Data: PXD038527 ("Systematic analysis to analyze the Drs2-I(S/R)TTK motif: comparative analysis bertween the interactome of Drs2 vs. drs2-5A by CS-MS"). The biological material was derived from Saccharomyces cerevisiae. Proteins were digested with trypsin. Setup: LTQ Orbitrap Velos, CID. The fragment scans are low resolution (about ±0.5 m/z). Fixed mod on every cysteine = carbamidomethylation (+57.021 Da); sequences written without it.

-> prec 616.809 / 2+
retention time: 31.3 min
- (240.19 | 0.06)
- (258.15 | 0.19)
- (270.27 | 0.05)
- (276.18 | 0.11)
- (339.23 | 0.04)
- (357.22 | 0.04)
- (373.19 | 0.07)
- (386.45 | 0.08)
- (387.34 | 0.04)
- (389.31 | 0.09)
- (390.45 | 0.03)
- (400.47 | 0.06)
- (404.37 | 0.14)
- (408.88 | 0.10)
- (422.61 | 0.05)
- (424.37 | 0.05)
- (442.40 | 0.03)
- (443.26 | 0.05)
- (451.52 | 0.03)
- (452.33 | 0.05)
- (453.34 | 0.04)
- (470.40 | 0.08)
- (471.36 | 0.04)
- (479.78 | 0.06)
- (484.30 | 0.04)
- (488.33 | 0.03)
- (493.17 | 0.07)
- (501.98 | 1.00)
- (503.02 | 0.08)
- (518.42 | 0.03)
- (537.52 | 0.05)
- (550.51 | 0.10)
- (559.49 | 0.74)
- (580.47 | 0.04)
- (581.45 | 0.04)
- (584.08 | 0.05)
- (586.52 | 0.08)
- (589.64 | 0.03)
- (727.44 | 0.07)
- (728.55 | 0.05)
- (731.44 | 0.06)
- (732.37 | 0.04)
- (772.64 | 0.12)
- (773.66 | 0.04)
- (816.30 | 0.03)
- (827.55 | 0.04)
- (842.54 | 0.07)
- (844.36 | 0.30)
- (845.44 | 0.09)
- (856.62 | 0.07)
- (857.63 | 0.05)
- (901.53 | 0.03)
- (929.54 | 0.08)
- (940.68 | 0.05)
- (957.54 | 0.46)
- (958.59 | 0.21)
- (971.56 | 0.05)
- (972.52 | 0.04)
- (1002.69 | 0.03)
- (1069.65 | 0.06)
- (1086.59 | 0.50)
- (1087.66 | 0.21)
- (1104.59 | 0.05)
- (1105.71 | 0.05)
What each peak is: y2 +EK at 276.18 | y3 +L at 389.31 | y6 +RNL at 772.64 | y7 +E at 901.53 | y8 +T at 1002.69 | y8²⁺ at 501.98 | y9²⁺ +D at 559.49 | b6 at 731.44 | b7 +L at 844.36 | b8 +L at 957.54 | b9 +E at 1086.59 | y2-H2O at 258.15 | y4-H2O at 484.30 | y9-H2O²⁺ at 550.51 | b4-H2O at 443.26 | b8-H2O²⁺ at 470.40 | a8 at 929.54 | y3 13C at 390.45 | y6 13C at 773.66 | b7 13C at 845.44 | b8 13C at 958.59 | b9 13C at 1087.66
Sequence: DDTERNLLEK
Posterior probability: 0.99
Modified residues: none
Molecular formula: C50H85N15O21
Calculated mass: 1231.6044 Da
Explained intensity: 67%
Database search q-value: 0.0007
From protein: Phospholipid-transporting ATPase DRS2 (DRS2, P39524)